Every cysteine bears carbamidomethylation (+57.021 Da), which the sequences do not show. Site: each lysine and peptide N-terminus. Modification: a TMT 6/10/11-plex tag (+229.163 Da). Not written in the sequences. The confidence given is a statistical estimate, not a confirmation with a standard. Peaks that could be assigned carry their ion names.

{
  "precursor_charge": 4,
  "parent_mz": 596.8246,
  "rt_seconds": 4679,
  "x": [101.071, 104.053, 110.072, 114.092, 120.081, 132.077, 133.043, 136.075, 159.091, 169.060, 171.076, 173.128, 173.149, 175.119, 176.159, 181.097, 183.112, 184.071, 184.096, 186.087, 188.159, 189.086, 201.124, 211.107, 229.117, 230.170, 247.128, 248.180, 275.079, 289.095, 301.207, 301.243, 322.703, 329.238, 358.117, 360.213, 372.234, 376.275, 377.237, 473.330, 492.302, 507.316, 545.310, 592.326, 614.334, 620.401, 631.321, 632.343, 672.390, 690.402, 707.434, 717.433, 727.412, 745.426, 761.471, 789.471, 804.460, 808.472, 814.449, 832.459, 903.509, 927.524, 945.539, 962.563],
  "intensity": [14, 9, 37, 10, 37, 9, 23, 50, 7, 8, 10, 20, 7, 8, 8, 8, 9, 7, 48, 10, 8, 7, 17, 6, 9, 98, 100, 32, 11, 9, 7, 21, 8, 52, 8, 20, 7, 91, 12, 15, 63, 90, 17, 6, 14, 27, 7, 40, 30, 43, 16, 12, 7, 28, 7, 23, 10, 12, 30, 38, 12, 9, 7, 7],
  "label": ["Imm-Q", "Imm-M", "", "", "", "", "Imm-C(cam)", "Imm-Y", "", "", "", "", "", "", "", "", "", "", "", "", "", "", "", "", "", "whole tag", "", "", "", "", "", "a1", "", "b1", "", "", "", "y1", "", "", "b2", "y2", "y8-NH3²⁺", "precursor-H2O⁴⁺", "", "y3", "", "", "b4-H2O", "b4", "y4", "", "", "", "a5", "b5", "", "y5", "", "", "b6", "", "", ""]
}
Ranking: {"VYPTVNCQSLGQTSLMK": "firm"}
Mods: only the fixed ones; Elemental formula: C98[13C]8H176N24[15N]2O31S2; Theoretical neutral mass: 2383.2645 Da; Precursor mass error: +2.0 ppm; Intensity explained: 49%; Bonds covered: 10 of 16; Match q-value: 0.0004; Source protein: Thiol proteinase inhibitor (KNG1, A0A140T8C8); Neutral mass: 2383.269 Da; Order not fixed by the main ion series: P3-T4, C7-Q12

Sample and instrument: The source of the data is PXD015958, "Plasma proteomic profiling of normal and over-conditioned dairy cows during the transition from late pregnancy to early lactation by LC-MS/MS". Biological source: Bos taurus. enzyme=trypsin. These spectra were measured on Q Exactive Plus.